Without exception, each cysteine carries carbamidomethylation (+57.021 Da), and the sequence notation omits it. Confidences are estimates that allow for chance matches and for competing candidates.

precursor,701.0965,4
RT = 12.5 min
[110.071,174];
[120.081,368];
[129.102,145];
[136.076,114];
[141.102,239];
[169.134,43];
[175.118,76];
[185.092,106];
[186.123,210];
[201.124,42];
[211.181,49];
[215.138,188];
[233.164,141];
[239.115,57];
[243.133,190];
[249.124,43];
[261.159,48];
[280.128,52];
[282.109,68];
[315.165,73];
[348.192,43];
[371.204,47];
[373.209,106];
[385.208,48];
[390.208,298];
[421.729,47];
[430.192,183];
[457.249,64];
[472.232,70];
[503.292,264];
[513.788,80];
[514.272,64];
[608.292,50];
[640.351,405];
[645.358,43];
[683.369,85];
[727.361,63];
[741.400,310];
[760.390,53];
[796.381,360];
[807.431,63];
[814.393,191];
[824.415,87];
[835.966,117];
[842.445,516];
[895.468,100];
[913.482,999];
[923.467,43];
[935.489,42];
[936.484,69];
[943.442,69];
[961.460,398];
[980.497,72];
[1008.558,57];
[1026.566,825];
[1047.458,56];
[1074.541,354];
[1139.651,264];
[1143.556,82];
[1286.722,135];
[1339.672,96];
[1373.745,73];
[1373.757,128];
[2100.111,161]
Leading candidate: IEFISTMEGYKYPVYGVQWHPEK
How sure: highly likely
Modified residues: none | Chemical formula: C133H189N29O36S | Calculated mass: 2800.3571 Da | Neutral mass: 2800.357 Da | Stretches of unproven order: I1-E2, S5-Y12, P13-V14, Q18-H20, P21-K23
Fragment assignments: imm(F) 120.081, b3 390.208, b4 503.292, b2 243.133, a2 215.138, imm(H) 110.071, y1-H2O 129.102, imm(Y) 136.076, y3 373.209, y11 1339.672, y6 824.415, y9 1143.556, y8 980.497, int FIS 348.192, y7 923.467

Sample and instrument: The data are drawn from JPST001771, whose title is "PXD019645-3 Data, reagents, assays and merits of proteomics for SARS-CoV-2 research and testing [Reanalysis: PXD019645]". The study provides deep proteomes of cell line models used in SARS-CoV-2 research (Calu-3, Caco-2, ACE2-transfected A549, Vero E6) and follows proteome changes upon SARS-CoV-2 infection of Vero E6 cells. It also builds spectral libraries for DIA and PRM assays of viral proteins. Proteins were subjected to digestion with trypsin. Recorded on Orbitrap Fusion Lumos.